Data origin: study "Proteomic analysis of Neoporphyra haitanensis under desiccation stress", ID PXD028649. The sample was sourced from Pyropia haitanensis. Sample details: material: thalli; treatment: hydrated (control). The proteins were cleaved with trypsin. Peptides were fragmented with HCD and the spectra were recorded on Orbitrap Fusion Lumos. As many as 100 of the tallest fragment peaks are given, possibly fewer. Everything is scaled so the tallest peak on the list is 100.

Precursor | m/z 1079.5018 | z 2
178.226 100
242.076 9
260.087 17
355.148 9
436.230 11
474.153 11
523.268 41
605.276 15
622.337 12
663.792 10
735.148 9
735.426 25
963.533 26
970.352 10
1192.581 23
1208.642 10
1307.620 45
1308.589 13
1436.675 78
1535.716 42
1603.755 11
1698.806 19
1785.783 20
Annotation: {"y4": 436.230, "y5 +S": 523.268, "y6 +V": 622.337, "y7 +L": 735.426, "y9 +EV": 963.533, "y11 +ND": 1192.581, "y12 +D": 1307.620, "y13 +E": 1436.675, "y14 +V": 1535.716, "y15 +Y": 1698.806, "b3 +DGS": 260.087, "b3-H2O": 242.076, "EDND internal": 474.153}
First choice: DGSLSYVEDNDEVLVSGFGR
Probability correct: 99%
PTMs: none
Error: +1.3 ppm
Bonds covered: 11 of 19
Protein: Uncharacterized protein (I4F81_005723, A0ACC3BYQ4)
Position in protein: 90-109
Neutral mass: 2156.989 Da
Order not shown by the fragments: D1-S3, L4-S5, N10-D11, E12-V13, G17-R20